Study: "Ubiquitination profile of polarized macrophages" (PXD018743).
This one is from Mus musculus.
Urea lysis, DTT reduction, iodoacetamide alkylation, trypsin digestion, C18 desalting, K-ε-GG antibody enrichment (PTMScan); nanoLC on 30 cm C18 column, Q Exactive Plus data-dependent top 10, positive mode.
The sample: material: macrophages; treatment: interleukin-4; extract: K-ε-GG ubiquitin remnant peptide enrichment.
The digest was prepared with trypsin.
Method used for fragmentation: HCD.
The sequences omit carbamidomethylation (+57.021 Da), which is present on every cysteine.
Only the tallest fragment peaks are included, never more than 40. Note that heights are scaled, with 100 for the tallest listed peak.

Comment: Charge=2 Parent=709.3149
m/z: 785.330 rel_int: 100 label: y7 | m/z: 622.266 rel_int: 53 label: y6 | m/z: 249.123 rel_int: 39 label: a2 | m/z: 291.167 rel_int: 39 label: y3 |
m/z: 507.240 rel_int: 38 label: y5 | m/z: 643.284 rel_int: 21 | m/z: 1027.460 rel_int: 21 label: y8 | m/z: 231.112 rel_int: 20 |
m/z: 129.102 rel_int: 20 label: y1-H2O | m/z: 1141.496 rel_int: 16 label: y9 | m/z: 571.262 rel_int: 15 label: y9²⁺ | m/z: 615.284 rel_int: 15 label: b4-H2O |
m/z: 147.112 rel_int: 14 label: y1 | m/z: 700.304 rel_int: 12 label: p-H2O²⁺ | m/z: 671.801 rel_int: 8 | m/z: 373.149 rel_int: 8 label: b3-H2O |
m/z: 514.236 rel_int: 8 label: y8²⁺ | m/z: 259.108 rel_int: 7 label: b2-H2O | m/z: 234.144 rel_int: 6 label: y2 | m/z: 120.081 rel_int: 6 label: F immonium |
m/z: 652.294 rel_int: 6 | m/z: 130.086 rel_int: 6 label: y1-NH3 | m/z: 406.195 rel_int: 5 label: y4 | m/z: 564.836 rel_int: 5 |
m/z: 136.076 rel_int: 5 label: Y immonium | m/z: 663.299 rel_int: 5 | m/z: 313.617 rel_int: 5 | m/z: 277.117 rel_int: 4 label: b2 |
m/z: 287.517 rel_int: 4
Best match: EFNK[+114.0429]YDTDGSK (99%)
Modified residues: a diglycine remnant of ubiquitin on K4
Error: -0.3 ppm
Matched intensity: 85%
Neutral mass: 1416.615 Da
Residues the ladder does not order: E1-F2